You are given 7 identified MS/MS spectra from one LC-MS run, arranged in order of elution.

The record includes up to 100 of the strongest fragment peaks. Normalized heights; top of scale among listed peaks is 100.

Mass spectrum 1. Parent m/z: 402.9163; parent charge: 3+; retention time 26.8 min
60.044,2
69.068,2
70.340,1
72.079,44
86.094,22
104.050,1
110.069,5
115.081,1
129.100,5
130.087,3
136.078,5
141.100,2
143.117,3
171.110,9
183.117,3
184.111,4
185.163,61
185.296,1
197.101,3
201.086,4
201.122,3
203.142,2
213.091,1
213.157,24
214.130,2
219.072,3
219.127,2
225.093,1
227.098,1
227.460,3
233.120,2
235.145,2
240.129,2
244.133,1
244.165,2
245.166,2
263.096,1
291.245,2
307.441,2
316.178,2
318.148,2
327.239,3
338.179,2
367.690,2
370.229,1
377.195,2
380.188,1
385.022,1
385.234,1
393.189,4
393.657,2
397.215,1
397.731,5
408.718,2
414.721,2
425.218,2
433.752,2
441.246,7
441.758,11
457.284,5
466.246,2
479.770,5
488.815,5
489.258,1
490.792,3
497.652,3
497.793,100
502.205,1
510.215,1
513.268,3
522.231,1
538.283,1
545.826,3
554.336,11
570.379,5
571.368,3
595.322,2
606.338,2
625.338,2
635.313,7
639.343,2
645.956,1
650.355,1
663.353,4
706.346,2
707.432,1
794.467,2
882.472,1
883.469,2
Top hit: VILSSHLGRPK, 0.99
Theoretical neutral mass: 1205.7244 Da; Precursor error: +2.2 ppm; Bonds covered: 8 of 10; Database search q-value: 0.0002
Explained peaks: imm(S) 60.044 | imm(V) 72.079 | imm(L/I) 86.094 | imm(H) 110.069 | y1-NH3 130.087 | a2 185.163 | int LS 201.122 | b2 213.157 | int GR 214.130 | y2 244.165 | y7 2+ 397.731 | y8 2+ 441.246 | y4 457.284 | y9 2+ 497.793 | y10-NH3 2+ 545.826 | y10 2+ 554.336 | y5 570.379 | y6 707.432 | y7 794.467

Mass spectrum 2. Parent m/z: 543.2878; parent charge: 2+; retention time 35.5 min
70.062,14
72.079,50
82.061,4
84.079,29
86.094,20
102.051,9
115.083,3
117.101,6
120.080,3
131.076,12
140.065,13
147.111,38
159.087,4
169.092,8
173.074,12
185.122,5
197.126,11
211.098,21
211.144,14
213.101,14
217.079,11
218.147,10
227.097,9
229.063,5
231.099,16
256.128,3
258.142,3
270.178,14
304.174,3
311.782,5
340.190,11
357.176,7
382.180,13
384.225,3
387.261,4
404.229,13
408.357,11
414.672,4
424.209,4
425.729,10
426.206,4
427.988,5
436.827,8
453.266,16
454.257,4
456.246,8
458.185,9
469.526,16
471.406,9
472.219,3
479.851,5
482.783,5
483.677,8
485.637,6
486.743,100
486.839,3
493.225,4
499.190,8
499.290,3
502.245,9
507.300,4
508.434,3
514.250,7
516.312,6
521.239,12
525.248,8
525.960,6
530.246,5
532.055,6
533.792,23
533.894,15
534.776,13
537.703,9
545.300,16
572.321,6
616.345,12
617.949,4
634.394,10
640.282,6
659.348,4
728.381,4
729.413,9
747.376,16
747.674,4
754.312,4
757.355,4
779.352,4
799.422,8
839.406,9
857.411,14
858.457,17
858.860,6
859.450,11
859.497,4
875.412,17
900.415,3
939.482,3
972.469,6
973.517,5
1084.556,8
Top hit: LPESSPAWAK, 0.99
Theoretical neutral mass: 1084.5553 Da; Precursor error: +5.3 ppm; Bonds covered: 8 of 9; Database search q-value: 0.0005
Explained peaks: imm(P) 70.062 | imm(K-NH3) 84.079 | imm(L/I) 86.094 | y1 147.111 | b2 211.144 | y2 218.147 | int SPA 256.128 | b3 340.190 | y3 404.229 | y9 2+ 486.743 | b5 514.250 | p-NH3 2+ 534.776 | y5 572.321 | y6 659.348 | y7-H2O 728.381 | y8-H2O 857.411 | y8 875.412 | y9 972.469

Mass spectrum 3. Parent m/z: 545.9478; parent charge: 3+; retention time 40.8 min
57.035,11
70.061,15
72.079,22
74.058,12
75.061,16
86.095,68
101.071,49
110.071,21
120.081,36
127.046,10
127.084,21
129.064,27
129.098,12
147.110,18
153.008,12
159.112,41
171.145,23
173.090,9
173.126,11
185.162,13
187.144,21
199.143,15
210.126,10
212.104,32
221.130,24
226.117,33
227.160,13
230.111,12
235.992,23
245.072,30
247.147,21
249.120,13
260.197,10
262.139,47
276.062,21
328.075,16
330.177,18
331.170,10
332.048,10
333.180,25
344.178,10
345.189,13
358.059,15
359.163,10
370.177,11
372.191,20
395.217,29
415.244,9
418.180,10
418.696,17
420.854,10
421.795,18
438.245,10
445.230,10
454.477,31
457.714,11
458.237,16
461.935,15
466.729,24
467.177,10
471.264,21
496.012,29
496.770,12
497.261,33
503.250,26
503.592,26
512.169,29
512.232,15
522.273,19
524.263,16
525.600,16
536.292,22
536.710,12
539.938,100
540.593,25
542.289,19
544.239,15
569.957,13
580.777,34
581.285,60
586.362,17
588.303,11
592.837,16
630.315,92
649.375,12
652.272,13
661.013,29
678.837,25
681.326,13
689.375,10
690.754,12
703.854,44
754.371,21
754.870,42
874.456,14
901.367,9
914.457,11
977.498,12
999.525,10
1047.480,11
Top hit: GATFVIDC(cam)GKPVEDK, 0.90
Theoretical neutral mass: 1634.7974 Da; Precursor error: +14.8 ppm; Bonds covered: 8 of 14; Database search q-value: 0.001
Explained peaks: imm(V) 72.079 | y1 2+ 74.058 | imm(L/I) 86.095 | a2 101.071 | imm(F) 120.081 | b2 129.064 | y1 147.110 | b3-H2O 212.104 | b3 230.111 | y2 262.139 | b4-H2O 359.163 | y8-H2O 2+ 457.714 | b5-H2O 458.237 | y8 2+ 466.729 | y13 3+ 503.250 | p-H2O 3+ 539.938 | y10 2+ 580.777 | y11 2+ 630.315 | b13-H2O 2+ 678.837 | y12 2+ 703.854 | y13 2+ 754.371 | y8-H2O 914.457 | y9 1047.480

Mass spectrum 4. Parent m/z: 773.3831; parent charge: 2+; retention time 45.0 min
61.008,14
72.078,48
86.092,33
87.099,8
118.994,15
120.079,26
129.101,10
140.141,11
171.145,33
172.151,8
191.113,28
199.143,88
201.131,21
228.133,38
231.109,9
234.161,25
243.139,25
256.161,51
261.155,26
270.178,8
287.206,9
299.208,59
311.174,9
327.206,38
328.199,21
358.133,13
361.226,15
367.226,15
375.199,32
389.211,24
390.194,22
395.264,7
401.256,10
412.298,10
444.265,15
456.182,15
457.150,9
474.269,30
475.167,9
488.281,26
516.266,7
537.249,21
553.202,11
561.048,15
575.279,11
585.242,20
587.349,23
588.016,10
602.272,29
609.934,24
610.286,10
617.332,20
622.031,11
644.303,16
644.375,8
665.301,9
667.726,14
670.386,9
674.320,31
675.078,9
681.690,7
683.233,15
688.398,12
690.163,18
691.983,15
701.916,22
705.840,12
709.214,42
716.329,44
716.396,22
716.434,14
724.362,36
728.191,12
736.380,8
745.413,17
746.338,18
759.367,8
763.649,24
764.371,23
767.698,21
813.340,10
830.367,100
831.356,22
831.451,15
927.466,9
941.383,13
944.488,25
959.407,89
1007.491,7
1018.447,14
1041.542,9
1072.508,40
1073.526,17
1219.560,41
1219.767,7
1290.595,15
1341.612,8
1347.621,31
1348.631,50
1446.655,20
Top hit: VVGAFLEGGNPDENK, 0.99
Theoretical neutral mass: 1544.7471 Da; Precursor error: +2.9 ppm; Bonds covered: 11 of 14; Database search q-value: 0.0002
Explained peaks: imm(V) 72.078 | imm(F) 120.079 | y1-H2O 129.101 | b2 199.143 | int VGA 228.133 | b3 256.161 | y2 261.155 | a4 299.208 | b4 327.206 | y3 390.194 | b5 474.269 | y5-NH3 585.242 | b6 587.349 | y5 602.272 | y11 2+ 610.286 | y13-H2O 2+ 665.301 | y13 2+ 674.320 | y6 716.329 | b7 716.396 | p-H2O 2+ 764.371 | y8-NH3 813.340 | y8 830.367 | b10-NH3 927.466 | y9-H2O 941.383 | b10 944.488 | y9 959.407 | b11 1041.542 | y10 1072.508 | y11 1219.560 | y12 1290.595 | y13 1347.621 | y13 M+1 1348.631

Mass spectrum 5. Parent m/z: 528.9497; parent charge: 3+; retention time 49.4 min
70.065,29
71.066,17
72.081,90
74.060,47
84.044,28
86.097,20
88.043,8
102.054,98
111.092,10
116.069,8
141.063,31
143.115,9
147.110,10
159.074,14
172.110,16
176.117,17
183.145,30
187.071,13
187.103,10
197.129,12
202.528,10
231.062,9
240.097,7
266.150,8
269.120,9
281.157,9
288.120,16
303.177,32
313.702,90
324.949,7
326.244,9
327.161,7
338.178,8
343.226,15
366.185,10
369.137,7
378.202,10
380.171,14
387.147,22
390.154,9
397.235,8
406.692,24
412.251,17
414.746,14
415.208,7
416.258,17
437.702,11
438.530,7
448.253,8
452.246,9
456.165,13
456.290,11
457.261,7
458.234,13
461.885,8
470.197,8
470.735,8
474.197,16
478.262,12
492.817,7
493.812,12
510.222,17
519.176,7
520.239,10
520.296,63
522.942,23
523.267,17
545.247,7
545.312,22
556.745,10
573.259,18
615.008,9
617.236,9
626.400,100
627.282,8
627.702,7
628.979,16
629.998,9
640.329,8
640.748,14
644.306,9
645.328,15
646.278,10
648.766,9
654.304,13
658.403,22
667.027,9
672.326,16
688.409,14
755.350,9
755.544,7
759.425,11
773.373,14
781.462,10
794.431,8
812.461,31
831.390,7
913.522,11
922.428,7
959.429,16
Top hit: VSGVDDVTGEPLIQR, 0.90
Theoretical neutral mass: 1583.8155 Da; Precursor error: +7.4 ppm; Bonds covered: 6 of 14; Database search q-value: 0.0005
Explained peaks: imm(P) 70.065 | imm(V) 72.081 | imm(T) 74.060 | imm(E-H2O) 84.044 | imm(L/I) 86.097 | imm(E) 102.054 | int TGE 288.120 | y2 303.177 | y5 2+ 313.702 | y3 416.258 | y8-H2O 2+ 448.253 | y8 2+ 457.261 | p-H2O 3+ 522.942 | p-NH3 3+ 523.267 | b6 573.259 | y5 626.400 | b7-H2O 654.304 | b7 672.326 | b8-H2O 755.350 | b8 773.373 | y7 812.461 | y8 913.522 | b10 959.429

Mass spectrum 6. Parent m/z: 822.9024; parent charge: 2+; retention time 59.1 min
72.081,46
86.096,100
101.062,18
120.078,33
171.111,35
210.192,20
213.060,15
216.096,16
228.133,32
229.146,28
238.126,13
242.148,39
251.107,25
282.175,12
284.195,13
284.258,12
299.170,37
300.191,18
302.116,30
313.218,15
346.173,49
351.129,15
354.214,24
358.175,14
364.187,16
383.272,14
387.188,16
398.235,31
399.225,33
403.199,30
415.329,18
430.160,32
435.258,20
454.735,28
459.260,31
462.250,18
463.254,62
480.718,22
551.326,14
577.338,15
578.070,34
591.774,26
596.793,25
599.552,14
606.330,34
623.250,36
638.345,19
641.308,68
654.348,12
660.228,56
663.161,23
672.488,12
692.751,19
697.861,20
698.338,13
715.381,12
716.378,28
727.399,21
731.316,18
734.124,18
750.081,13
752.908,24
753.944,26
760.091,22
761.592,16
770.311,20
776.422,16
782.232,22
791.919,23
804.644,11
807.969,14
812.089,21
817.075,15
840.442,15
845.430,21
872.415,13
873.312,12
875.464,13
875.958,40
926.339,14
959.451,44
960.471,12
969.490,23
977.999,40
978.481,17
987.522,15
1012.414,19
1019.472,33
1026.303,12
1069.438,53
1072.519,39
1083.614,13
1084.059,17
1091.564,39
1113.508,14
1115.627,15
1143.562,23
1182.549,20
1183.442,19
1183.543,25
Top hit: YSIVIGGANFGC(cam)GSSR, 0.90
Theoretical neutral mass: 1643.7726 Da; Precursor error: +10.7 ppm; Bonds covered: 7 of 15; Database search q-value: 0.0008
Explained peaks: imm(V) 72.081 | imm(L/I) 86.096 | imm(F) 120.078 | int IGG 228.133 | b2 251.107 | int IGGA 299.170 | int SIV 300.191 | b3-H2O 346.173 | b3 364.187 | a4 435.258 | b4 463.254 | y12 2+ 591.774 | y6 623.250 | y13 2+ 641.308 | y7 770.311 | b9 875.464 | y10 1012.414 | y11 1069.438 | y12 1182.549 | y12 M+1 1183.543

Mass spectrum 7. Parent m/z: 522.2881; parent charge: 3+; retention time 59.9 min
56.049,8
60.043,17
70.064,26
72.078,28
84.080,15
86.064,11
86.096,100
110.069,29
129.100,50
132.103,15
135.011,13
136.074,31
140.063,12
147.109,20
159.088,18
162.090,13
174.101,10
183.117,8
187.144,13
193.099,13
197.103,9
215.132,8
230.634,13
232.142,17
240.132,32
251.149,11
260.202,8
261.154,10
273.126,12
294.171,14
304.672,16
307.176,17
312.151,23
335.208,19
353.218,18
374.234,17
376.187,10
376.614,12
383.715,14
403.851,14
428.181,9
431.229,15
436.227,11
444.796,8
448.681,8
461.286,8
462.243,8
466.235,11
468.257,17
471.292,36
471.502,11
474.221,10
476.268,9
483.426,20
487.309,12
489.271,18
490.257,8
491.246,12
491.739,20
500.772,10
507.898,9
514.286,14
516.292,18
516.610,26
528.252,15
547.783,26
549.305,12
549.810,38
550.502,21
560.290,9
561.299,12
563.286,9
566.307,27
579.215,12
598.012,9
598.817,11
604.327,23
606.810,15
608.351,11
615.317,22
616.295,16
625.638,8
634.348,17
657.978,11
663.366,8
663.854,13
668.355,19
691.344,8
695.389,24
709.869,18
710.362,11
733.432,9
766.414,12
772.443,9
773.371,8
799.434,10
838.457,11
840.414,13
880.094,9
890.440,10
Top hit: (pyro)-QKLDFLAASHPNLK, 0.99
Theoretical neutral mass: 1563.8409 Da; Precursor error: +1.0 ppm; Bonds covered: 10 of 13; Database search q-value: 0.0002
Explained peaks: imm(S) 60.043 | imm(P) 70.064 | imm(K-NH3) 84.080 | imm(L/I) 86.096 | imm(H) 110.069 | y1-H2O 129.100 | b2 240.132 | b3-H2O 335.208 | b3 353.218 | y3 374.234 | int LDF 376.187 | y7 2+ 383.715 | int HPNL 462.243 | y4 471.292 | int LDFL 489.271 | p-H2O 3+ 516.292 | p-NH3 3+ 516.610 | b10 2+ 547.783 | y10 2+ 549.305 | y11 2+ 606.810 | y5 608.351 | b5 615.317 | y12 2+ 663.366 | y6 695.389 | b13 2+ 709.869 | y7 766.414 | b7 799.434

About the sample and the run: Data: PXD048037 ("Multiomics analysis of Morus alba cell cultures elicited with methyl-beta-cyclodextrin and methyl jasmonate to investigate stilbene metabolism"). Taxon: Morus alba. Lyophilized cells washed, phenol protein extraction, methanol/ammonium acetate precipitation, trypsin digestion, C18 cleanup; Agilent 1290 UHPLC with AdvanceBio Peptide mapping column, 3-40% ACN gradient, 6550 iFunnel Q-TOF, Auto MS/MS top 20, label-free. Proteolytic enzyme: trypsin. MS/MS on 6550 iFunnel Q-TOF LC/MS, fragmentation by CID.